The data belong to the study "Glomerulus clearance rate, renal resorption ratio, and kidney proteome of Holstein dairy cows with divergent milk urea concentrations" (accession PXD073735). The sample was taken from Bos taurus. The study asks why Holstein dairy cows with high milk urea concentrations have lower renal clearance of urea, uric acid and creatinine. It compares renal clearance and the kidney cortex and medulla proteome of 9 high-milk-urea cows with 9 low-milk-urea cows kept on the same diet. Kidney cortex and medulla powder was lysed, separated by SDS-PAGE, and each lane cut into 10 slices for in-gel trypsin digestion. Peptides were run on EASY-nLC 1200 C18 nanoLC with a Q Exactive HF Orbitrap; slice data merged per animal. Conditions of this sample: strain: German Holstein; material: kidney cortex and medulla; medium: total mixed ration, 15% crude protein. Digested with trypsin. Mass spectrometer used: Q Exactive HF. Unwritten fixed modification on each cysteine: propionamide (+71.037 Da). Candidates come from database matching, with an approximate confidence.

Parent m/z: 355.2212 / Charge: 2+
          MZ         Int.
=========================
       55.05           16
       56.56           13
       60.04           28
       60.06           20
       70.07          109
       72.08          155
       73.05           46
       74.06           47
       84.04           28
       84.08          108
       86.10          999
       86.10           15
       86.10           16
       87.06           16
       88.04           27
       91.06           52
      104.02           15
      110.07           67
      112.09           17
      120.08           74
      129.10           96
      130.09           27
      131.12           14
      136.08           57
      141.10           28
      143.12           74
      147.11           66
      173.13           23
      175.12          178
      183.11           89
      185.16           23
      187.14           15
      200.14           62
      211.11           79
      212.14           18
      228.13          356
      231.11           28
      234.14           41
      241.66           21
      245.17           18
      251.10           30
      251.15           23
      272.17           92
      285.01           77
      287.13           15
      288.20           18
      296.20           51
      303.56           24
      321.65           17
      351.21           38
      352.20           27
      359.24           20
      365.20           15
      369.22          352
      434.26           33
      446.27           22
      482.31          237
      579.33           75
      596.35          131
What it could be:
1. GLGLPPR (0.80)
Neutral mass: 708.428 Da
Peaks accounted for:
m/z 86.10: immonium L/I
m/z 228.13: b3
m/z 369.22: y3
m/z 482.31: y4
m/z 175.12: y1
m/z 70.07: immonium P
m/z 272.17: y2
m/z 143.12: a2
m/z 200.14: a3
m/z 351.21: y3-H2O
m/z 352.20: y3-NH3
m/z 241.66: y4(2+)
m/z 112.09: immonium R-NH3